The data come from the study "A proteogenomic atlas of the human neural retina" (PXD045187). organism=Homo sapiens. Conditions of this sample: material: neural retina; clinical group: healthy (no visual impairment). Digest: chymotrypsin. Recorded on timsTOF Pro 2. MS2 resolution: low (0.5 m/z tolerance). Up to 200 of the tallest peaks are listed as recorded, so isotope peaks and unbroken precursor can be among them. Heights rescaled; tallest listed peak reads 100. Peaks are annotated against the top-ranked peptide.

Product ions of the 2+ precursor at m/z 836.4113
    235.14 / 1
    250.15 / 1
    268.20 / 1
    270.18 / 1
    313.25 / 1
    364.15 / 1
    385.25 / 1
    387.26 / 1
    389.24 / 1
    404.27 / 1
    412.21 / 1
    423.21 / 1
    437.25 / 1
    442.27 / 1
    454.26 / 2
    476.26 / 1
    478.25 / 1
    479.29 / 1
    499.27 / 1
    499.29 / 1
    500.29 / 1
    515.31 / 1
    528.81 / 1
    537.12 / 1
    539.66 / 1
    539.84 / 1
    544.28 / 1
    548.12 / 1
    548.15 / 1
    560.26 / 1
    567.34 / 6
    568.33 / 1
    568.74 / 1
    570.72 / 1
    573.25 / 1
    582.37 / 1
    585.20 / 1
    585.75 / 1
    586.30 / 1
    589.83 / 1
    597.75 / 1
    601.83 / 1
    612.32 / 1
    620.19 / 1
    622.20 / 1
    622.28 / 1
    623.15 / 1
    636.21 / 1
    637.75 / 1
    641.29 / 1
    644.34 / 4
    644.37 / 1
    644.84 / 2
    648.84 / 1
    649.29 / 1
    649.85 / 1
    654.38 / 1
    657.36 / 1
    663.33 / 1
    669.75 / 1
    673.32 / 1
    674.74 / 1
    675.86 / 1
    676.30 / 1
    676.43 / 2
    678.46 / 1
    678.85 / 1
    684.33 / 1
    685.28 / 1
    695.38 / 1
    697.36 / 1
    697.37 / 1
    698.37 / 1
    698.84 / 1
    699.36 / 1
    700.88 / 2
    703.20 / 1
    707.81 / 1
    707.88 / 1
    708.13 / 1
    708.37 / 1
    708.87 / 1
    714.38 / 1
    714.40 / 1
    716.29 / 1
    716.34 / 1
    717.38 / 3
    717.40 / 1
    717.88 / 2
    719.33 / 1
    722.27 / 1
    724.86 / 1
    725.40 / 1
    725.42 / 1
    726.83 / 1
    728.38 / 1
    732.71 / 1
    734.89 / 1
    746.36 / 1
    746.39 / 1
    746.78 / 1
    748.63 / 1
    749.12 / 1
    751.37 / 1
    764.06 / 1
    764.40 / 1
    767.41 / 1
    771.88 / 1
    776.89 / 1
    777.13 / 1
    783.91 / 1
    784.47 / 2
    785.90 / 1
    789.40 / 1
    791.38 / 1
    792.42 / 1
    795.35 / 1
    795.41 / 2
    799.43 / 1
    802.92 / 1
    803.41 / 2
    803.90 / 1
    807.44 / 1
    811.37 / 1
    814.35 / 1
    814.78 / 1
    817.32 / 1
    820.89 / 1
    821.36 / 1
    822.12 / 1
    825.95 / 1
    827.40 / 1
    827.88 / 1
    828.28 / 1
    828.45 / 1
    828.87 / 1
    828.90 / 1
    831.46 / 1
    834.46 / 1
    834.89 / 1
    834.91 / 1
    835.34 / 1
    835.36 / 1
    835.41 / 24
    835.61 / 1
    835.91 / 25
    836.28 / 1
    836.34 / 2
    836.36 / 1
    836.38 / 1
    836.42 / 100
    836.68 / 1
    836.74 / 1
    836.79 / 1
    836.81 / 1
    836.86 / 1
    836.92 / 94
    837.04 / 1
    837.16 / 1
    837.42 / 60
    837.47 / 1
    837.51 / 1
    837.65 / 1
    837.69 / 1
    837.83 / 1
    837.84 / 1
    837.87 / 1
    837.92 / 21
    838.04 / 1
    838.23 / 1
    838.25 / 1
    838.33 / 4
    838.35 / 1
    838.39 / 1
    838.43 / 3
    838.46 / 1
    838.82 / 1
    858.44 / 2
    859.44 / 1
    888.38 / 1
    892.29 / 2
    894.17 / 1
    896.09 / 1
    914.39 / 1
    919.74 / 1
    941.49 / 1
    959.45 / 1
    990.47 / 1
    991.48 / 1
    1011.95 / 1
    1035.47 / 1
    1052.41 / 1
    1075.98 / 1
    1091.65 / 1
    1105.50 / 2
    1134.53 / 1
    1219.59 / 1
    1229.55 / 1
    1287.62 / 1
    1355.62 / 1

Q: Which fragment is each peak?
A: 454.26 (y4), 567.34 (y5 +I), 811.37 (y7 +ED), 1287.62 (y11), 644.34 (y11(2+)), 385.25 (b3 +RVE), 714.40 (b6 +VTE), 990.47 (b8 +FE), 1105.50 (b9 +D), 717.38 (b12(2+) +IKS), 697.37 (b6-17), 827.40 (precursor-18(2+)), 568.33 (y5 iso1)

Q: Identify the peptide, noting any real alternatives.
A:
- RVEVTEFEDIKSGY	probable